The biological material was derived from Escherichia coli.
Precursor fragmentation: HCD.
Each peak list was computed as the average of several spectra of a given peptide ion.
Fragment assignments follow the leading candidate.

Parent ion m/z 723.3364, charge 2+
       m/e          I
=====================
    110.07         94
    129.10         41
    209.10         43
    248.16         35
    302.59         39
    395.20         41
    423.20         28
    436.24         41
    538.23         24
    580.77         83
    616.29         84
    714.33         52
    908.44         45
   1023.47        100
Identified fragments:
248.16 → y2 +TK
436.24 → y4 +ST
908.44 → y8
1023.47 → y9 +D
580.77 → y10^2+ +H
616.29 → y11^2+ +A
423.20 → b4
538.23 → b5 +D
129.10 → y1-18
395.20 → y7-18^2+
714.33 → p-18^2+
209.10 → int. AH
110.07 → immonium H
Candidate peptides:
1. VDAHDTFSHSTTK (0.99)
PTMs: none
Theoretical neutral mass: 1444.6583 Da
Cleavages seen: 6 of 12